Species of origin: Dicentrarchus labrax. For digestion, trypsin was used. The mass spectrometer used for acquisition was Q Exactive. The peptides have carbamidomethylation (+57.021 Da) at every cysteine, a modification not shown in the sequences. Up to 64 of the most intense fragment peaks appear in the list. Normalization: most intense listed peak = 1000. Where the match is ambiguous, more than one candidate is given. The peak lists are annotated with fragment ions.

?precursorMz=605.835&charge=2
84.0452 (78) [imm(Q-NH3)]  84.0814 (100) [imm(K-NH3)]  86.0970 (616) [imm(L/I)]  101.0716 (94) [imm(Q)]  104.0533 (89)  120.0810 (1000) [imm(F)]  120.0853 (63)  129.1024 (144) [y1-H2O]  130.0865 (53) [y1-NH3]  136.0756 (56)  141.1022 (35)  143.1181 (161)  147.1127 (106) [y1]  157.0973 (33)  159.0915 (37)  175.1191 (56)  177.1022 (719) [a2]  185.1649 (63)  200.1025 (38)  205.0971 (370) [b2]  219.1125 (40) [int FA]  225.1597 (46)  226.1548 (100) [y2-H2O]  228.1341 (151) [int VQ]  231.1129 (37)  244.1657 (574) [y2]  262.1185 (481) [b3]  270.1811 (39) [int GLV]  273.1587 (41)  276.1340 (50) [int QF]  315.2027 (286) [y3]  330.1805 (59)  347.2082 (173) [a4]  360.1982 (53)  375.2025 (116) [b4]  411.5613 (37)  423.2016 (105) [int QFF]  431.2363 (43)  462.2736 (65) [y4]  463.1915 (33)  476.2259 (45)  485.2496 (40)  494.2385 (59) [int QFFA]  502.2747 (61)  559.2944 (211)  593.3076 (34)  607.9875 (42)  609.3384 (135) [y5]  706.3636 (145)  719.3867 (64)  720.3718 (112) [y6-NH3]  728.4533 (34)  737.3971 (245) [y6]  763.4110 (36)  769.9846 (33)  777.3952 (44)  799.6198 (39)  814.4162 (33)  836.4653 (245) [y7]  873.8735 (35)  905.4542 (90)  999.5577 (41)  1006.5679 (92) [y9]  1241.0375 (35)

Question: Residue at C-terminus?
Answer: Lysine [K].

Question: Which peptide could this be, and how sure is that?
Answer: GFGLVQFFAPK (confidence 99%)
Probably mixed in: ENTINQLVGAAFGAAGQR/3 at m/z 606.32, with 175.1191 [y1], 360.1982 [y3], 431.2363 [y4], 502.2747 [y5], 559.2944 [y6], 706.3636 [y7], 777.3952 [y8], 905.4542 [y10]